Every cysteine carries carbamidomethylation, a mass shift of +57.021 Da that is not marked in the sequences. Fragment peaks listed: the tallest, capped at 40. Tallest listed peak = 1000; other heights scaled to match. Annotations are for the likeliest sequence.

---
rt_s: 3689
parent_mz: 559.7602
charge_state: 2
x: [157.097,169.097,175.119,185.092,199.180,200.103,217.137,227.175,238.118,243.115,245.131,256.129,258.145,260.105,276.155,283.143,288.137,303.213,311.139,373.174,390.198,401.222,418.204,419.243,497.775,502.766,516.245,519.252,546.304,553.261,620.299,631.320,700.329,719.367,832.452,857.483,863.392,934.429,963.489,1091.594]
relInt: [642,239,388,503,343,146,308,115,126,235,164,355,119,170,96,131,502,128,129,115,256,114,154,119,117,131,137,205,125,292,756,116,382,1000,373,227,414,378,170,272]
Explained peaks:
- y2, 276.155
- y3, 390.198
- y4, 553.261
- y5, 700.329
- y6, 863.392
- y7, 934.429
- y8²⁺, 516.245
- b2, 185.092
- b3, 256.129
- y2-H2O, 258.145
- y3-NH3, 373.174
- b3-H2O, 238.118
- a2, 157.097
Ranked matches:
1) SPAYFYNEK [0.99]
Elemental formula: C53H71N11O16 | Monoisotopic mass: 1117.5080 Da | Error: -1.9 ppm | Matched intensity: 36% | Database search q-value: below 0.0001 | Protein match: Phosphatase, Ppx/GppA family (SPO1117, Q5LUD7) | Position in protein: 52-60 | Measured neutral mass: 1117.506 Da
Probably co-isolated: GVMIVTTGADR, 2+, precursor 560.29. Ions: y1 175.119, b3 288.137, b4 401.222, y4 418.204, y5 519.252, y6 620.299, y7 719.367, y8 832.452, y9 963.489

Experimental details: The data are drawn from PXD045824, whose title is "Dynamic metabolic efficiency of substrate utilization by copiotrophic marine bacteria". Species in the dataset: Alteromonas macleodii and Ruegeria pomeroyi DSS-3. Recorded for this sample: strain: DSS-3; material: cells; medium: acetate. Protease for the digest: trypsin. Data were collected on Orbitrap Fusion.